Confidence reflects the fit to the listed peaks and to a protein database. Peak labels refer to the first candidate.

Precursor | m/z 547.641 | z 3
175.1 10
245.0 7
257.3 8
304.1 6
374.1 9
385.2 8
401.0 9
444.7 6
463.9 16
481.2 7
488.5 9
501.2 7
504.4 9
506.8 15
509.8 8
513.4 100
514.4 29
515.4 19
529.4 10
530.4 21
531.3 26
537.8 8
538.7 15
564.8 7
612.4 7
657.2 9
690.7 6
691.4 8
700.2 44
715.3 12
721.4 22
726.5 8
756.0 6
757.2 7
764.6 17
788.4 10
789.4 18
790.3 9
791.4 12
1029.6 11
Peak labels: 513.4 = y4 | 257.3 = y4^2 | 612.4 = y5 | 726.5 = y6 | 463.9 = y8^2 | 657.2 = y11^2 | 481.2 = y12^3 | 764.6 = y13^2 | 715.3 = b6 | 1029.6 = b9 | 564.8 = b10^2 | 514.4 = y4 isotope
Call: LSQDRDLSNVPLRK (prob. 90%)
Monoisotopic mass: 1639.9006 Da | Share of listed intensity explained: 40% | Bonds covered: 7 of 13 | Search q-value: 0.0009 | From protein: serine-type D-Ala-D-Ala carboxypeptidase (HNR31_003774, A0A7V9ZA98) | Residues the ladder does not order: D4-D6, L7-S8, P11-K14

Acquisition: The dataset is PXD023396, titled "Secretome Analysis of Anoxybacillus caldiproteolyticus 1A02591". The sample material stems from Thermaerobacillus caldiproteolyticus. Experimental condition: strain: 1A02591; material: culture supernatant (secretome); medium: casein medium (0.3% casein, 0.2% yeast extract, artificial seawater, pH 7.5); time: 12 h growth at 55°C; extract: TCA/acetone precipitated proteins, trypsin digest; genome: JAEILW000000000. The digest was prepared with trypsin. The instrument in this experiment was LTQ Orbitrap Elite; ions were fragmented by CID. Low-resolution MS/MS; allow 0.5 m/z on fragment masses.